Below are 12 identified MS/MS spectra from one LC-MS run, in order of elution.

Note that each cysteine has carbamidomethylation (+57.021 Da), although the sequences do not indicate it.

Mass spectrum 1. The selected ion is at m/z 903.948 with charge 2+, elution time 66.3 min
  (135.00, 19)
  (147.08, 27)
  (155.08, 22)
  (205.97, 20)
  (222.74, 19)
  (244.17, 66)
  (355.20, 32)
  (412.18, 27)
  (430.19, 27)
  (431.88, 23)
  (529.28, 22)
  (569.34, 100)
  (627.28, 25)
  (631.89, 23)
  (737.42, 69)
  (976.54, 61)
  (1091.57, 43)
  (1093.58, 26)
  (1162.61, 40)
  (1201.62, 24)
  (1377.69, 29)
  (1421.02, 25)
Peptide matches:
1) ATEGASGAADAPAPAPVEPK (probable)
Annotation: 155.08 is b2-18, 244.17 is y2, 355.20 is y3-18, 412.18 is b5-18, 430.19 is b5, 569.34 is y5, 627.28 is b8-18, 737.42 is y7, 976.54 is y10, 1091.57 is y11, 1162.61 is y12, 1377.69 is y15

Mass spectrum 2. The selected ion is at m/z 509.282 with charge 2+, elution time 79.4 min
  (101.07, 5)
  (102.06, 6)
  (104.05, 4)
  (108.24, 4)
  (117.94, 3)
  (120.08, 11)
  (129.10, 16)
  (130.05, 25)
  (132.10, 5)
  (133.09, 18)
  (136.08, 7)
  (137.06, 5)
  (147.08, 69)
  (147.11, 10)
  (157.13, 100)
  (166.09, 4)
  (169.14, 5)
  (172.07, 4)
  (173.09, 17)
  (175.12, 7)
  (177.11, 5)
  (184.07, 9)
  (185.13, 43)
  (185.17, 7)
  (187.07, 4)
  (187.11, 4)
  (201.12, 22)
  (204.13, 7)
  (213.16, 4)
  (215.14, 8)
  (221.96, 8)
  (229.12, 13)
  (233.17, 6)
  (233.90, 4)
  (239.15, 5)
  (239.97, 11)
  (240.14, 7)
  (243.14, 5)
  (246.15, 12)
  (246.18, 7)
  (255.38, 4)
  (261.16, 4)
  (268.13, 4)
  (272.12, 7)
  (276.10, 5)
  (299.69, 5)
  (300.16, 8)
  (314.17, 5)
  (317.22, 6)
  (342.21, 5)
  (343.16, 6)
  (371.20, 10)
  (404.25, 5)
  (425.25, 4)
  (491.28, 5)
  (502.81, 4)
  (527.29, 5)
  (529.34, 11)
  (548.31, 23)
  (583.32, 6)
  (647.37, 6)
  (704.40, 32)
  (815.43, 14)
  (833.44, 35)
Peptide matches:
1) AIEGVGSSLGK (secure)
Annotation: 102.06 is imm E, 129.10 is y1-18, 147.11 is y1, 157.13 is a2, 185.13 is b2, 187.07 is internal EG, 187.11 is y2-17, 201.12 is internal SL, 204.13 is y2, 215.14 is internal IE-28, 243.14 is internal IE, 246.15 is y5(2+), 300.16 is internal IEG, 314.17 is b3, 317.22 is y3, 343.16 is internal EGVG, 371.20 is b4, 404.25 is y4, 491.28 is y5, 527.29 is b6, 548.31 is y6, 704.40 is y8, 815.43 is y9-18, 833.44 is y9

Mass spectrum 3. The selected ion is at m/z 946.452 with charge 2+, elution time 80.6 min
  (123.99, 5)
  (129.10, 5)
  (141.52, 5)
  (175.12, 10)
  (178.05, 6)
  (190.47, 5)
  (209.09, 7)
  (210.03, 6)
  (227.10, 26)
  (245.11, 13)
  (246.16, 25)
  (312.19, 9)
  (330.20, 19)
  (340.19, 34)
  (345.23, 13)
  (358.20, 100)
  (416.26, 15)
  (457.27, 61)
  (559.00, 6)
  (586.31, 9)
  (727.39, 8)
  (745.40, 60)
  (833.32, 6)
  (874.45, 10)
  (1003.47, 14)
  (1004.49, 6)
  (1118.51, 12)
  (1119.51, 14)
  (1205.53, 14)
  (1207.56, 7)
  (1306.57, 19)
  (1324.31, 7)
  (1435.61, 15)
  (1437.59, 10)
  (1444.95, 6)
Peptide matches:
1) [+42.0106]-TTLVETSDEEPTMAVAR (secure)
Annotation: 175.12 is y1, 227.10 is b2-18, 245.11 is b2, 246.16 is y2, 330.20 is a3, 340.19 is b3-18, 345.23 is y3, 358.20 is b3, 416.26 is y4, 457.27 is b4, 586.31 is b5, 727.39 is y7-18, 745.40 is y7, 874.45 is y8, 1003.47 is y9, 1118.51 is y10, 1119.51 is y10+i, 1205.53 is y11, 1306.57 is y12, 1435.61 is y13

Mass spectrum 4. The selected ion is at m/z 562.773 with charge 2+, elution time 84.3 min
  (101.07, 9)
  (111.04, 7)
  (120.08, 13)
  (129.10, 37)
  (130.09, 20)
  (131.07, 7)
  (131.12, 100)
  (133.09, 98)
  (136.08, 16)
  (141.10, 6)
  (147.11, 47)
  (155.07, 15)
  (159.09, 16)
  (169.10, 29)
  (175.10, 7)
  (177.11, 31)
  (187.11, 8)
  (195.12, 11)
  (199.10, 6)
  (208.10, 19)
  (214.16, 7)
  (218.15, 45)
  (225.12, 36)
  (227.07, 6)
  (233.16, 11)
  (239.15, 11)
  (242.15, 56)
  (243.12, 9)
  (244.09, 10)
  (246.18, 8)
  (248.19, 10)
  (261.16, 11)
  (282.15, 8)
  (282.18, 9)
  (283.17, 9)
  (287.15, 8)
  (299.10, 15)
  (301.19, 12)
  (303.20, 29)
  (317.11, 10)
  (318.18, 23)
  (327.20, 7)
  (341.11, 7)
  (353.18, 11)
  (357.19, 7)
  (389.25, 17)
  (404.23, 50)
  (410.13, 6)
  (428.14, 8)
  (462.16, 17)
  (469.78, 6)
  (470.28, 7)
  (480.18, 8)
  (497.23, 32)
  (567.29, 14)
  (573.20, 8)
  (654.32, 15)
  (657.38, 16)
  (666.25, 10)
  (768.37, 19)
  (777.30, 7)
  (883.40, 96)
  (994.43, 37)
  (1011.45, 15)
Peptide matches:
1) LQDNSYWAK (secure)
Annotation: 101.07 is imm Q, 129.10 is y1-18, 130.09 is y1-17, 136.08 is imm Y, 147.11 is y1, 159.09 is imm W, 214.16 is a2, 218.15 is y2, 225.12 is b2-17, 242.15 is b2, 244.09 is internal QD, 299.10 is internal DNS-18, 317.11 is internal DNS, 404.23 is y3, 497.23 is y8-18(2+), 567.29 is y4, 654.32 is y5, 768.37 is y6, 883.40 is y7, 994.43 is y8-17, 1011.45 is y8

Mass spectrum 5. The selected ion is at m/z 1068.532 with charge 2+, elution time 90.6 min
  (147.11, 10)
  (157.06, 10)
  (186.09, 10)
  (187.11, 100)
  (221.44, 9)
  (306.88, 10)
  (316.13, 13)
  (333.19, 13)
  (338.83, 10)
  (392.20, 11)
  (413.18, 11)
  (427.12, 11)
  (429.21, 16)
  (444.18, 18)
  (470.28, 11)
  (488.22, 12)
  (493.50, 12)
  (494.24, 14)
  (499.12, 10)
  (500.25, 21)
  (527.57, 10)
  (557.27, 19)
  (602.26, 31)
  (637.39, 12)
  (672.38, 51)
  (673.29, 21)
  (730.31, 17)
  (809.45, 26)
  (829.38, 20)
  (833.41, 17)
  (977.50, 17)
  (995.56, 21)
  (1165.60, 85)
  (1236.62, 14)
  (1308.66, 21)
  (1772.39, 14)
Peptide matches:
1) [+42.0106]-MISGGGGAGVAAPGGPGQPLEWK (probable)
Annotation: 147.11 is y1, 186.09 is internal GGA, 333.19 is y2, 413.18 is b4-18, 488.22 is b5, 494.24 is internal PGGPGQ, 602.26 is b7, 672.38 is y5, 673.29 is b8, 730.31 is b9, 829.38 is b10, 1165.60 is y11, 1236.62 is y12

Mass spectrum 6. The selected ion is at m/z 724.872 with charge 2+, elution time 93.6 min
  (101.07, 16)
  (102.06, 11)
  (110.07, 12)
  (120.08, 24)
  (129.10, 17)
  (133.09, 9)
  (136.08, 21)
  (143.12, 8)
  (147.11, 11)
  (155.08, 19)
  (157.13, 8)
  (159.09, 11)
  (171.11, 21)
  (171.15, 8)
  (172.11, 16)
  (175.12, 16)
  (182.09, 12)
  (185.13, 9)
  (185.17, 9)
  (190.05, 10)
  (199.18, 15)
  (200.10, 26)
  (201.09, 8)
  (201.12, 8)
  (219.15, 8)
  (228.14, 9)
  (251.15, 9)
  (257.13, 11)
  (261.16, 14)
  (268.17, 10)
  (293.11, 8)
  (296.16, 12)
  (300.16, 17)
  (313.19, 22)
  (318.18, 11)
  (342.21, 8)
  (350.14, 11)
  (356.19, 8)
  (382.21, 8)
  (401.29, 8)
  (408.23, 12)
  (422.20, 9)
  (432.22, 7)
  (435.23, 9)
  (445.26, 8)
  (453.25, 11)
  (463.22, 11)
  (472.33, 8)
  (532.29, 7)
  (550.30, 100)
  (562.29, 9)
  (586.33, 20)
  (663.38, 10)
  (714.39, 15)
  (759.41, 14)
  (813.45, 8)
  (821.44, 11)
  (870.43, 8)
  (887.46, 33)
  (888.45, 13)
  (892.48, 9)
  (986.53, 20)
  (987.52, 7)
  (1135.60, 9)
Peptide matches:
1) LGEYVQEELNVR (secure)
Annotation: 101.07 is imm Q, 102.06 is imm E, 136.08 is imm Y, 143.12 is a2, 171.11 is b2, 175.12 is y1, 300.16 is b3, 350.14 is internal GEY, 435.23 is y7-18(2+), 463.22 is b4, 562.29 is b5, 759.41 is y6, 870.43 is y7-17, 887.46 is y7, 986.53 is y8

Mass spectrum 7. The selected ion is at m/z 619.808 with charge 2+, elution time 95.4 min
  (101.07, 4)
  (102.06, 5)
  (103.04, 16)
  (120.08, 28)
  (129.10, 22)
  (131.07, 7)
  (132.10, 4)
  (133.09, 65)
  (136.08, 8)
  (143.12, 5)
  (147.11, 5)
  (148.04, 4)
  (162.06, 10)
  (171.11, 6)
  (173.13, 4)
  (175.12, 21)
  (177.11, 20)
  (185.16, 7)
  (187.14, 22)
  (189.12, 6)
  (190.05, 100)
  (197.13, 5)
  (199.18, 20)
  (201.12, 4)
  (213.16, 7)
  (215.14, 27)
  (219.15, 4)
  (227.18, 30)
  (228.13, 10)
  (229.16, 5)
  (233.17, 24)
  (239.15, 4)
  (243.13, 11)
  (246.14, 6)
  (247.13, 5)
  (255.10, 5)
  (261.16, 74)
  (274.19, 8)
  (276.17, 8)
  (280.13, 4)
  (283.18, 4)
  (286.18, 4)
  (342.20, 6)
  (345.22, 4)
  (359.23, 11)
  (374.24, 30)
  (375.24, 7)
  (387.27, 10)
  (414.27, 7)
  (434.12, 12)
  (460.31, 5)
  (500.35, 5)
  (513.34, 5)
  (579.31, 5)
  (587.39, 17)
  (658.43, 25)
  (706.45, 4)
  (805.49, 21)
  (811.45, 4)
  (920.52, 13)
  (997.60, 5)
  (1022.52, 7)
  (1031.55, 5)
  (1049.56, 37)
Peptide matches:
1) [+42.0106]-M[+15.9949]EDFASILVR (secure)
Annotation: 102.06 is imm E, 120.08 is imm F, 162.06 is a1, 175.12 is y1, 190.05 is b1, 255.10 is b2-64, 274.19 is y2, 387.27 is y3, 434.12 is b3, 500.35 is y4, 587.39 is y5, 658.43 is y6, 805.49 is y7, 920.52 is y8, 1031.55 is y9-18, 1049.56 is y9

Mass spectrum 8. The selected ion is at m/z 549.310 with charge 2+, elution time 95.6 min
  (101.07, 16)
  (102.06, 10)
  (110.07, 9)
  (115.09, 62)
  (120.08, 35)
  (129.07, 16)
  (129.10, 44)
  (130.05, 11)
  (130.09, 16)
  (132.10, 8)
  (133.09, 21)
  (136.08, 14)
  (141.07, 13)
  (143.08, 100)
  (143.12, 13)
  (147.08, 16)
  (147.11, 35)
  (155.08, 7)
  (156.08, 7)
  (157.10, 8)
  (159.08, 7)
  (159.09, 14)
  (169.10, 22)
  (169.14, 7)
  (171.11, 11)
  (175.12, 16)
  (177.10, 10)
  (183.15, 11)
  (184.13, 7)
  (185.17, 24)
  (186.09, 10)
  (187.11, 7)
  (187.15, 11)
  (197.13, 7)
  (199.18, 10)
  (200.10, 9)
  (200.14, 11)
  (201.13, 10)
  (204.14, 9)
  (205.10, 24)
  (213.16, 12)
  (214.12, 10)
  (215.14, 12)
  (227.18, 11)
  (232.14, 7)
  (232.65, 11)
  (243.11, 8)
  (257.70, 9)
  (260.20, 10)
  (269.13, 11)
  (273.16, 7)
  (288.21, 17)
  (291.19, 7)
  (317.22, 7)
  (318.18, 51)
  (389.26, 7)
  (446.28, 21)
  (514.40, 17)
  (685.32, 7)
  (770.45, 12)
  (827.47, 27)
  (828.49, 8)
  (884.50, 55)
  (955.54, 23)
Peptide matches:
1) AAAGGGGPIWLK (secure)
Annotation: 115.09 is a2, 129.10 is y1-18, 130.09 is y1-17, 143.08 is b2, 147.11 is y1, 159.09 is imm W, 186.09 is internal AGG, 200.10 is internal AAG, 214.12 is b3, 243.11 is internal AGGG, 260.20 is y2, 269.13 is internal GGGP, 446.28 is y3, 770.45 is y7, 827.47 is y8, 884.50 is y9, 955.54 is y10

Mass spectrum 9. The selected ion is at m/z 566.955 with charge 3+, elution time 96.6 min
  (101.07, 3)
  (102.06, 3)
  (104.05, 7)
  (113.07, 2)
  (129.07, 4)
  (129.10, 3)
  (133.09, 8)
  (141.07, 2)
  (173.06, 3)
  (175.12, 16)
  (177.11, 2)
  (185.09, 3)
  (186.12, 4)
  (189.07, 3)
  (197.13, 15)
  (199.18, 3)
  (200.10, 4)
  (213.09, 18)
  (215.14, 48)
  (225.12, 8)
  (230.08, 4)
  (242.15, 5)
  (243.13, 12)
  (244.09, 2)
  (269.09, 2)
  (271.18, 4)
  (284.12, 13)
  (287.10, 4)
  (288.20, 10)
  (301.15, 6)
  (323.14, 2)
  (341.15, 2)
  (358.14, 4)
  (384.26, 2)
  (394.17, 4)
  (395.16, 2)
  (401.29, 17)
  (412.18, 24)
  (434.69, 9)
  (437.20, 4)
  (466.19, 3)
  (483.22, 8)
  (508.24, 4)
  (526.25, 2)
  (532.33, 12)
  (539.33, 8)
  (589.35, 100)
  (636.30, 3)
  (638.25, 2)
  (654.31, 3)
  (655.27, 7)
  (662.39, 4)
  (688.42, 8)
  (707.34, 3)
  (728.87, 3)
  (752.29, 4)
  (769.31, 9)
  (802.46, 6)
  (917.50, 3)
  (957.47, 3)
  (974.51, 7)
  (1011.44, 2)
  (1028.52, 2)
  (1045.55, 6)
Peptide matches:
1) ELPDAQAGDNVGMLLR (secure)
Annotation: 101.07 is imm Q, 102.06 is a1, 104.05 is imm M, 129.07 is internal AG, 173.06 is internal GD, 175.12 is y1, 185.09 is internal PD-28, 189.07 is internal GM, 200.10 is internal AQ, 213.09 is internal PD, 215.14 is a2, 225.12 is b2-18, 230.08 is internal DN, 243.13 is b2, 244.09 is internal AGD, 271.18 is y2-17, 284.12 is internal PDA, 287.10 is internal GDN, 288.20 is y2, 358.14 is internal AGDN, 384.26 is y3-17, 401.29 is y3, 412.18 is internal PDAQ, 437.20 is b4-18, 483.22 is internal PDAQA, 508.24 is b5-18, 526.25 is b5, 532.33 is y4, 589.35 is y5, 636.30 is b6-18, 654.31 is b6, 688.42 is y6, 707.34 is b7-18, 728.87 is y14(2+), 802.46 is y7, 917.50 is y8, 974.51 is y9, 1011.44 is b10, 1028.52 is y10-17, 1045.55 is y10

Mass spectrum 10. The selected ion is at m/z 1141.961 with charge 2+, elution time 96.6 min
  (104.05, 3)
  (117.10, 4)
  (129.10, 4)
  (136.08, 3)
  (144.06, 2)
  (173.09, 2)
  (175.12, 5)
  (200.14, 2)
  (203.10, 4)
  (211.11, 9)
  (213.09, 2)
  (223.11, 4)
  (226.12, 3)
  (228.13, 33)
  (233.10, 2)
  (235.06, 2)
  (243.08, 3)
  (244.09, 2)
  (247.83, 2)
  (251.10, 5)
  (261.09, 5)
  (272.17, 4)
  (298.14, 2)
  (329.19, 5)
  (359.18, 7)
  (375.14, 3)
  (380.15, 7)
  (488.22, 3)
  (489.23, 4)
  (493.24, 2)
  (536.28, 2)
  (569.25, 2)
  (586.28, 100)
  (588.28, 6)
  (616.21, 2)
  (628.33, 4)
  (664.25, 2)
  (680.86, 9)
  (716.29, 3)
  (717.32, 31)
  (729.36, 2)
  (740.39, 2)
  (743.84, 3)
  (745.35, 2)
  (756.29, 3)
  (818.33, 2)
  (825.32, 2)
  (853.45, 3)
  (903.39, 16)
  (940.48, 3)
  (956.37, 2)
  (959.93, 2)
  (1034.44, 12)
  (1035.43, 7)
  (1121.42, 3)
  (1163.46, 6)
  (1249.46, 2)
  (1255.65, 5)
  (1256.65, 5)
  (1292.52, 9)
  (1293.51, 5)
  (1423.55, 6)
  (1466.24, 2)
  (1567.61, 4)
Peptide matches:
1) VQMENNGSMEEMWMPCGPR (secure)
Annotation: 104.05 is imm M, 175.12 is y1, 200.14 is a2, 211.11 is b2-17, 228.13 is b2, 233.10 is internal ME-28, 243.08 is internal ME-18, 244.09 is internal EN, 261.09 is internal ME, 272.17 is y2, 329.19 is y3, 359.18 is b3, 375.14 is internal MEN, 488.22 is b4, 489.23 is y4, 569.25 is y5-17, 586.28 is y5, 717.32 is y6, 756.29 is b7-17, 903.39 is y7, 1034.44 is y8, 1292.52 is y10, 1567.61 is y13

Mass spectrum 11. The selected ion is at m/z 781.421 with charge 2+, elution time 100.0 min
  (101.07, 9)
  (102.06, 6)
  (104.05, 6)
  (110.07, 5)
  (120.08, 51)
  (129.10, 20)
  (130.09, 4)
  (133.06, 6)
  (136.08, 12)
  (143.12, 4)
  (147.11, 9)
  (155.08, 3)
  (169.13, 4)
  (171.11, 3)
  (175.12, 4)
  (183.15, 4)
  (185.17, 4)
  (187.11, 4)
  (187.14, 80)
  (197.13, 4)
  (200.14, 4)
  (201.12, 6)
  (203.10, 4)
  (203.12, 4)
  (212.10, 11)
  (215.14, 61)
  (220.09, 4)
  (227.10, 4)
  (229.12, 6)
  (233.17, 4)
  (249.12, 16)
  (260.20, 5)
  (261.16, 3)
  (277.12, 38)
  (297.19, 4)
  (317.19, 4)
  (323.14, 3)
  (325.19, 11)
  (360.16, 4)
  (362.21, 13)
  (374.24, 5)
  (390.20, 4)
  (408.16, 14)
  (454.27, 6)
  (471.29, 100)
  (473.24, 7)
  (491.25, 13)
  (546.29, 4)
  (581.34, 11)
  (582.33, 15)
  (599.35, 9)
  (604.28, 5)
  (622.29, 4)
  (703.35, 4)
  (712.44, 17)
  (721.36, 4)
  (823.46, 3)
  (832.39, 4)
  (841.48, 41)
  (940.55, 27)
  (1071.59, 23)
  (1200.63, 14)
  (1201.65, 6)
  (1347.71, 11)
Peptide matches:
1) TLFEMVELQPNLK (secure)
Annotation: 101.07 is imm Q, 102.06 is imm E, 104.05 is imm M, 120.08 is imm F, 129.10 is y1-18, 130.09 is y1-17, 147.11 is y1, 187.14 is a2, 197.13 is b2-18, 201.12 is internal VE-28, 212.10 is internal PN, 215.14 is b2, 229.12 is internal VE, 233.17 is internal LF-28, 249.12 is internal FE-28, 260.20 is y2, 261.16 is internal LF, 277.12 is internal FE, 325.19 is internal PNL, 360.16 is internal EMV, 362.21 is b3, 374.24 is y3, 390.20 is internal LFE, 408.16 is internal FEM, 454.27 is y4-17, 471.29 is y4, 473.24 is b4-18, 491.25 is b4, 582.33 is y5-17, 599.35 is y5, 604.28 is b5-18, 622.29 is b5, 703.35 is b6-18, 712.44 is y6, 721.36 is b6, 823.46 is y7-18, 832.39 is b7-18, 841.48 is y7, 940.55 is y8, 1071.59 is y9, 1200.63 is y10, 1347.71 is y11

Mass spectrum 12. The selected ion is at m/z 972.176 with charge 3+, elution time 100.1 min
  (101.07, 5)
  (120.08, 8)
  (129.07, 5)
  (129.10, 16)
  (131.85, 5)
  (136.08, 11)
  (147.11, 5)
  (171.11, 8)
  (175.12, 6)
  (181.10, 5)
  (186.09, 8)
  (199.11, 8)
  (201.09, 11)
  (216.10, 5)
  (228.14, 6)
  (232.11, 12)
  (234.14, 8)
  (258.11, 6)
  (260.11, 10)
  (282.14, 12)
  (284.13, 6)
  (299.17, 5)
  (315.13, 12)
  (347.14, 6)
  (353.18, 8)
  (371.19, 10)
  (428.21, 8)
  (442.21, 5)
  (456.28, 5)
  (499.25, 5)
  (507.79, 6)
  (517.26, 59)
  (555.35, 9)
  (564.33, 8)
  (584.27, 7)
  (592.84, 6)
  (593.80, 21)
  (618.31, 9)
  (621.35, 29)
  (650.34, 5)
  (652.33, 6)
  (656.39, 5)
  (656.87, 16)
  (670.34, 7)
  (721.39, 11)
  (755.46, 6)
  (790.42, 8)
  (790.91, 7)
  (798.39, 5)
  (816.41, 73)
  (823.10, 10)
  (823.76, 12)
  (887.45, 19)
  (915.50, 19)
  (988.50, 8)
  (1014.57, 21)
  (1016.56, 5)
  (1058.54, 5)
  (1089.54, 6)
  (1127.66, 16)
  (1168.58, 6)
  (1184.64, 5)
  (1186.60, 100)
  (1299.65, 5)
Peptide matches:
1) CVSIKDLVVLGGAESSLPTTAPTTPGESK (secure)
Annotation: 101.07 is internal GA-28, 129.07 is internal GA, 129.10 is y1-18, 147.11 is y1, 171.11 is internal LG, 181.10 is internal PT-18, 186.09 is internal GGA, 199.11 is internal PT, 201.09 is internal AE, 228.14 is internal LGG, 232.11 is a2, 234.14 is y2, 258.11 is internal GAE, 260.11 is b2, 284.13 is internal PGE, 299.17 is internal LGGA, 315.13 is internal GGAE, 347.14 is b3, 371.19 is internal PTTA, 442.21 is b4-18, 456.28 is internal KDLV, 499.25 is y5-18, 507.79 is b9(2+), 517.26 is y5, 564.33 is b10(2+), 592.84 is b11(2+), 593.80 is y12(2+), 618.31 is y6, 621.35 is b12(2+), 650.34 is y13(2+), 656.87 is b13(2+), 721.39 is b14(2+), 798.39 is y8-18, 816.41 is y8, 887.45 is y9, 915.50 is b8, 988.50 is y10, 1014.57 is b9, 1089.54 is y11, 1127.66 is b10, 1168.58 is y12-18, 1186.60 is y12

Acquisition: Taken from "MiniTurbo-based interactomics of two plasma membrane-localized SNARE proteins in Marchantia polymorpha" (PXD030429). The specimen is from Marchantia polymorpha. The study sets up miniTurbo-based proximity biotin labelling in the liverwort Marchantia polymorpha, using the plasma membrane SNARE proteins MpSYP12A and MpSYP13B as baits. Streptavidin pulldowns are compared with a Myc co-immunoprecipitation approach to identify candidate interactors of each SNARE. Digestion of the proteins employed trypsin. Data were collected with HCD fragmentation on Q Exactive.